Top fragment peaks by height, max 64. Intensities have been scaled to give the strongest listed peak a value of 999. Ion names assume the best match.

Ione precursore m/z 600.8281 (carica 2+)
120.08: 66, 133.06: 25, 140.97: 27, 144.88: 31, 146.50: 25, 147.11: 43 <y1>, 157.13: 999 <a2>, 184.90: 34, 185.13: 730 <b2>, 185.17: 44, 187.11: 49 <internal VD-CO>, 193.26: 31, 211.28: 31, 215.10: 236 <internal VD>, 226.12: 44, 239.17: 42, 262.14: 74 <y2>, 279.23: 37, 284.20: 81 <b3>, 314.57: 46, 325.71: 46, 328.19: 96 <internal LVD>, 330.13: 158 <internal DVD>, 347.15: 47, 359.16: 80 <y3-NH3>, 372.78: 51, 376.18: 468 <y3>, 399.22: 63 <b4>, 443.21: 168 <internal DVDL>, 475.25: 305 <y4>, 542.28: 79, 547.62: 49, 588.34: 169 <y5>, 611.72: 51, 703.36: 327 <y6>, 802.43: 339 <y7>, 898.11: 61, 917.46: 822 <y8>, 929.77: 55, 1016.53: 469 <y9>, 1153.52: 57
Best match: ALVDVDLVNDK
Match probability: 0.99
PTMs: none
Precursor mass error: +1.6 ppm
Bond coverage: 9 of 10
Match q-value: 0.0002
Source protein: DUF4426 domain-containing protein (THSYN_20585, A0A2K8UBZ2)
Protein positions: 81-91
Precursor neutral mass: 1199.642 Da

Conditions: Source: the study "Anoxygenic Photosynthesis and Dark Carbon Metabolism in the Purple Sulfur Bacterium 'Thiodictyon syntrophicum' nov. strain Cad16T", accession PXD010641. Organism: Candidatus Thiodictyon syntrophicum str. Cad16. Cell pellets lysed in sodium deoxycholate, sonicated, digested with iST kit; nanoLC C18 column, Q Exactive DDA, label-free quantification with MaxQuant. Conditions of this sample: strain: Cad16T; genome: GCA_002813775.1; material: cells from in situ dialysis bag culture; medium: autotrophic Pfennig's medium II; setting: Lake Cadagno chemocline, in situ. Enzyme: trypsin. Peptides were fragmented with HCD and the spectra were recorded on Q Exactive.